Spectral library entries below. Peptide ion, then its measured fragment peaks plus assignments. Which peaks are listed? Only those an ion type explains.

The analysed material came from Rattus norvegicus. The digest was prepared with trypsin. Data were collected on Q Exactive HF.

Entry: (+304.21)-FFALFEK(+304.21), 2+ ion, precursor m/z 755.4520
120.081 80 F immonium
305.214 291 whole tag
332.197 18 internal FAL
424.288 190 a1
451.320 342 y1
452.283 445 b1
562.352 33 y2-H2O
571.356 84 a2
580.362 226 y2
599.351 326 b2
642.394 77 a3
670.388 578 b3
746.449 19 parent-H2O 2+
783.472 534 b4
840.514 232 y4
902.549 69 a5
911.552 210 y5
930.541 271 b5
1031.591 29 a6
1058.621 210 y6
1059.581 219 b6
1509.895 999 parent
Chance of being right: 0.99

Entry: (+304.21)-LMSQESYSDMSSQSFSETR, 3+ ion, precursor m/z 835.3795
120.081 41 F immonium
136.076 999 Y immonium
175.119 149 y1
198.087 59 internal SQ-H2O
216.098 110 internal SQ
219.080 65 internal MS
223.108 158 internal SY-CO
251.102 93 internal SY
258.108 45 internal QE
259.140 48 y2-NH3
276.167 292 y2
305.214 47 whole tag
327.129 53 internal SQE-H2O
345.139 54 internal SQE
348.119 56 internal YSD-H2O
366.129 59 internal YSD
390.303 58 a1
405.209 71 y3
418.298 458 b1
492.241 241 y4
549.339 702 b2
618.360 188 b3-H2O
636.371 433 b3
639.310 230 y5
726.342 527 y6
736.435 75 a4
746.419 204 b4-H2O
764.429 605 b4
837.374 87 y7-NH3
854.400 254 y7
865.477 86 a5
875.458 42 b5-H2O
893.472 678 b5
941.432 554 y8
952.510 64 a6
962.493 745 b6-H2O
980.504 581 b6
1010.447 120 y9-H2O
1028.464 814 y9
1115.573 49 a7
1125.556 121 b7-H2O
1141.489 52 y10-H2O
1143.570 83 b7
1159.504 339 y10
1230.600 73 b8
1256.516 53 y11-H2O
1274.532 267 y11
1343.550 66 y12-H2O
1345.630 168 b9
1361.564 375 y12
1524.627 73 y13
1611.660 48 y14
Chance of being right: 0.99

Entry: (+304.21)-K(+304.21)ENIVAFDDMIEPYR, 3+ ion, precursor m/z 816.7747
120.081 95 F immonium
136.076 85 Y immonium
175.119 260 y1
305.214 114 whole tag
418.208 279 y3-NH3
435.235 712 y3
564.277 129 y4
677.362 107 y5
737.516 98 b1
808.402 976 y6
866.559 127 b2
923.429 767 y7
980.601 618 b3
1038.457 265 y8
1065.691 552 a4
1093.686 716 b4
1164.759 111 a5
1185.525 476 y9
1192.754 675 b5
1256.562 999 y10
1263.791 452 b6
1355.630 709 y11
1410.865 110 b7
1468.715 172 y12
1525.886 196 b8
1582.757 249 y13
1711.800 262 y14
1885.037 95 b11
Chance of being right: 0.99